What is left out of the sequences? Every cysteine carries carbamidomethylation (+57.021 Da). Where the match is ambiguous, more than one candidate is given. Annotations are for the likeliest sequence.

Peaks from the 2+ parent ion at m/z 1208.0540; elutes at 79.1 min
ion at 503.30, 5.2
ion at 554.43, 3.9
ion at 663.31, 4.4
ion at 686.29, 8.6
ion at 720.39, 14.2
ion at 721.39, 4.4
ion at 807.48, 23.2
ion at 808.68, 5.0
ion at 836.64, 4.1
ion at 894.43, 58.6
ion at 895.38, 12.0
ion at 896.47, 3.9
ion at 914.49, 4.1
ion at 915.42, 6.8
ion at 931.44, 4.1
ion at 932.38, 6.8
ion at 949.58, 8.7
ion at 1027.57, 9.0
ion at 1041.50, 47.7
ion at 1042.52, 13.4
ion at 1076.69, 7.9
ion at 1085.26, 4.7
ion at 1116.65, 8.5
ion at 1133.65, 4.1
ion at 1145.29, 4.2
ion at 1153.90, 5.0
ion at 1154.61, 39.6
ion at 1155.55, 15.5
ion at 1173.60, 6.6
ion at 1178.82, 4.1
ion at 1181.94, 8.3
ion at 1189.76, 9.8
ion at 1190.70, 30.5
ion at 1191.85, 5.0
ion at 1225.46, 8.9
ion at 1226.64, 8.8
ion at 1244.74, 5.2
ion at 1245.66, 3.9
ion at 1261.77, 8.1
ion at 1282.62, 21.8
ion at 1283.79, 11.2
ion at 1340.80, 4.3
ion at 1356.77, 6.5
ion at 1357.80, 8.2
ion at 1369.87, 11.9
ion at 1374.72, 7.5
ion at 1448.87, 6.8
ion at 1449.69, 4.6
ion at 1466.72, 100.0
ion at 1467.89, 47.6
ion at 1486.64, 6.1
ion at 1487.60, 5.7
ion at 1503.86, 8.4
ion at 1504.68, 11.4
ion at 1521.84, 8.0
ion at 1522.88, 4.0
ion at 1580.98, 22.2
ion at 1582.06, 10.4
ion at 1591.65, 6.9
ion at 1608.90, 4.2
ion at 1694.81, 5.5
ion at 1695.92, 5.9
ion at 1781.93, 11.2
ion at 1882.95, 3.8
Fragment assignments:
- y4, 503.30
- y5, 663.31
- y6, 720.39
- y7, 807.48
- y8, 894.43
- y9, 1041.50
- y10, 1154.61
- y11, 1225.46
- y12, 1282.62
- y13, 1369.87
- y14, 1466.72
- y15, 1580.98
- y16, 1694.81
- y17, 1781.93
- y18, 1882.95
- y20++, 1027.57
- y21++, 1085.26
- b9, 949.58
- b11, 1133.65
- b12, 1190.70
- b13, 1261.77
- b14, 1374.72
- b15, 1521.84
- b16, 1608.90
- y14-H2O, 1448.87
- b9-H2O, 931.44
- b9-NH3, 932.38
- b11-NH3, 1116.65
- b12-NH3, 1173.60
- b13-NH3, 1244.74
- b14-H2O, 1356.77
- b14-NH3, 1357.80
- b15-H2O, 1503.86
- b15-NH3, 1504.68
- b16-NH3, 1591.65
- y7 isotope, 808.68
- y8 isotope, 895.38
- y9 isotope, 1042.52
- y10 isotope, 1155.55
- b12 isotope, 1191.85
- b13-NH3 isotope, 1245.66
- y12 isotope, 1283.79
- y14 isotope, 1467.89
- b15 isotope, 1522.88
- y15 isotope, 1582.06
Likeliest peptide: FVDGNTSNNPSGALFSSGCTNLR - 0.99
Calculated mass: 2414.0921 Da | Mass error: +0.6 ppm | Matched intensity: 86% | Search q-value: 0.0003 | Protein match: Cyclomaltodextrin glucanotransferase (HNR31_000327, A0A7V9Z401) | Residues the ladder does not order: F1-V2, G4-N5, T20-R23

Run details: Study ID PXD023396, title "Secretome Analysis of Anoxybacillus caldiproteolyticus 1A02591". The sample was prepared from Thermaerobacillus caldiproteolyticus. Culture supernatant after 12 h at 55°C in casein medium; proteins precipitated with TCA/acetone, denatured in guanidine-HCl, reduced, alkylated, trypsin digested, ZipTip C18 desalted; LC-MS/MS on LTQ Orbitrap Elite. Enzyme: trypsin. The instrument was LTQ Orbitrap Elite, and the fragmentation method was CID. Expect fragment mass errors of up to 0.5 m/z.